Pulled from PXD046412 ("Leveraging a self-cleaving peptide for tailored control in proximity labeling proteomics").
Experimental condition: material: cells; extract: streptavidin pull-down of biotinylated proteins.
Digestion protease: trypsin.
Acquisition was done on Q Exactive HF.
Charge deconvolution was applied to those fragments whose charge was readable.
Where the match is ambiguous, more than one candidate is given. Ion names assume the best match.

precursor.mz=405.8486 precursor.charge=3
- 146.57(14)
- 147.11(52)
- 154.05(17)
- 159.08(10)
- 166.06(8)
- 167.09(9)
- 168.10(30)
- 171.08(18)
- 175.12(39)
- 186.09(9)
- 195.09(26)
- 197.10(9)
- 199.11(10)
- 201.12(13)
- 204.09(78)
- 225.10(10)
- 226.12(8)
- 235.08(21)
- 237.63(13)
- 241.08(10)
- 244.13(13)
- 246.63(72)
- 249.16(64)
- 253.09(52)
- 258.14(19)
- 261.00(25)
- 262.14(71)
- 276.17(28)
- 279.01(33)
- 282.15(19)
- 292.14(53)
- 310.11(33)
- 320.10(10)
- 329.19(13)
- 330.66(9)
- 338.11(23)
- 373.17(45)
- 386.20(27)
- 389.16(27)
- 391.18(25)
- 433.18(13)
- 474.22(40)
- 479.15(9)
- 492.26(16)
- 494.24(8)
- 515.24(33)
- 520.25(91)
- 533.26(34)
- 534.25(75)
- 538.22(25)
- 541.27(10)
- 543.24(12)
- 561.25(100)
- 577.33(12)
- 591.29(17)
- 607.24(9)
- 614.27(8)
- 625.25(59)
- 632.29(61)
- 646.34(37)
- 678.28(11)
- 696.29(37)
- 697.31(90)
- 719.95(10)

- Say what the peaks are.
    147.11 y1+ +K
  262.14 y2+ +D
  391.18 y3+ +E
  538.22 y4+ +M(+15.99)
  625.25 y5+ +S
  696.29 y6+ +A
  292.14 b3+ +PGH
  146.57 b3++
  204.09 b4++ +D
  520.25 b5+ +L
  591.29 b6+ +A
  244.13 y2-H2O+
  373.17 y3-H2O+
  474.22 y4-CH4SO+
  561.25 y5-CH4SO+
  607.24 y5-H2O+
  632.29 y6-CH4SO+
  678.28 y6-H2O+
  389.16 b4-H2O+
  330.66 b7-H2O++
  492.26 a5+
  310.11 internal-GHD
  479.15 internal-SM(+15.99)ED

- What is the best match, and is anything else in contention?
  PGHDLASM(+15.99)EDK
Est. probability: 99%

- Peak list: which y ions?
  y1, y2, y3, y4, y5 and y6.

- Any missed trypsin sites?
  None present.

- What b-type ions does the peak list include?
  b3, b4, b5 and b6.

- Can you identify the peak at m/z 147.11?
  The peak at m/z 147.11 is assigned to y1+, which represents the last residue (K), charge 1+.